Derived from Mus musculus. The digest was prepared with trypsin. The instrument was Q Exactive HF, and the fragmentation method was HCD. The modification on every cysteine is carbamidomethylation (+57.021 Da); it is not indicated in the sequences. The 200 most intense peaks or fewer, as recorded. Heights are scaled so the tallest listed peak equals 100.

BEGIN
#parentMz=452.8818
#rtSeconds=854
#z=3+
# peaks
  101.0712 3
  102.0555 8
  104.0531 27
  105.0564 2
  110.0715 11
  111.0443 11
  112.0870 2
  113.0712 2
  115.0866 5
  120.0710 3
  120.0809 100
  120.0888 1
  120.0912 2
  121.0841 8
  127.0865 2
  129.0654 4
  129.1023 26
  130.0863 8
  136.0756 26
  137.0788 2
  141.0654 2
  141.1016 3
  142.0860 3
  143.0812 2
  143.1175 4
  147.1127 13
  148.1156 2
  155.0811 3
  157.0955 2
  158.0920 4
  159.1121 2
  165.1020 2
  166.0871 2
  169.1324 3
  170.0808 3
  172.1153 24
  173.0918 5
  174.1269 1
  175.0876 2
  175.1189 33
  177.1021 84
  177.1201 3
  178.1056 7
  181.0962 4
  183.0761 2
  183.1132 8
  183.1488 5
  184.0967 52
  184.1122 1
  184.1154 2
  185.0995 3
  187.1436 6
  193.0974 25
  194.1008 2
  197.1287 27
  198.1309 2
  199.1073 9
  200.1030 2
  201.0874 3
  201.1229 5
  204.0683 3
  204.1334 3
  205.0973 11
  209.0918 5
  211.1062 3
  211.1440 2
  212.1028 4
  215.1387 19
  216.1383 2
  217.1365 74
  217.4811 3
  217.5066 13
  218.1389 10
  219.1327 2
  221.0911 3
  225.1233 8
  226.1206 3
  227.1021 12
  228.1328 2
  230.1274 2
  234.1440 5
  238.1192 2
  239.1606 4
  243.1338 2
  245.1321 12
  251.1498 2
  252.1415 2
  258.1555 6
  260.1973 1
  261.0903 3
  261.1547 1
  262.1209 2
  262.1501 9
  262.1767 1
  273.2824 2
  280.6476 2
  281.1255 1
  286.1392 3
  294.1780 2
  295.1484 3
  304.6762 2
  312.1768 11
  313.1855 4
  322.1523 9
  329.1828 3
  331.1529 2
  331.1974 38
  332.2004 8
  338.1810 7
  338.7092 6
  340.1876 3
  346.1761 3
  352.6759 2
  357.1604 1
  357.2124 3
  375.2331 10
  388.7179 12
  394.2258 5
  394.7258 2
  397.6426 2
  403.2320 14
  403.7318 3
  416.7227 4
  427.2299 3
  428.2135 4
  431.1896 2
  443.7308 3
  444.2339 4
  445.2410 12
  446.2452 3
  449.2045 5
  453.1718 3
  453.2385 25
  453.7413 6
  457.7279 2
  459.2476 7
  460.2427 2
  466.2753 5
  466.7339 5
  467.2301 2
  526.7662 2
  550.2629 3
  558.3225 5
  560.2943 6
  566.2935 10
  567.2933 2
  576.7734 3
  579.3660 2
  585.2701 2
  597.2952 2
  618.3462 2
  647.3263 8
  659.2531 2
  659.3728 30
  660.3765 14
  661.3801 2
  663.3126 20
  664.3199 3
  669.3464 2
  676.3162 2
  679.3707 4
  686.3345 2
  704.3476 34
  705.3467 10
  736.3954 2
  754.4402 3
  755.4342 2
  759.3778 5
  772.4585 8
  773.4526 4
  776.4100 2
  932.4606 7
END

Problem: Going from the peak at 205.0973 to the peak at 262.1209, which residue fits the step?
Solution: The step is 57.0236; glycine (G) has residue mass 57.0215 and matches it.

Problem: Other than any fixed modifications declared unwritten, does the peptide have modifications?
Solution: The answer is yes: succinylation on K5.

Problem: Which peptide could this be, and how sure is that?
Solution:
1) GFGYK[Succinyl]GSTFHR (confident, 99%)

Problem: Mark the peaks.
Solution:
110.0715 H immonium
112.0870 R-NH3 immonium
120.0809 F immonium
121.0841 F immonium iso1
136.0756 Y immonium
137.0788 Y immonium iso1
158.0920 y1-NH3
175.1189 y1
177.1021 a2
178.1056 a2 iso1
205.0973 b2
230.1274 y3++
262.1209 b3
280.6476 y4++
295.1484 y2-NH3
312.1768 y2
352.6759 y6++
449.2045 internal GYK[Succinyl]
457.7279 y7-H2O++
459.2476 y3
466.7339 y7++
560.2943 y4
576.7734 y9++
647.3263 y5
686.3345 y6-H2O
704.3476 y6
705.3467 y6 iso1
932.4606 y7
Probable second peptide in the scan: MLTINPSK, 2+, precursor 452.25. Ions: y1 147.1127, y2 234.1440, b2 245.1321, y3 331.1974, y4 445.2410, y5 558.3225, y6 659.3728, y7 772.4585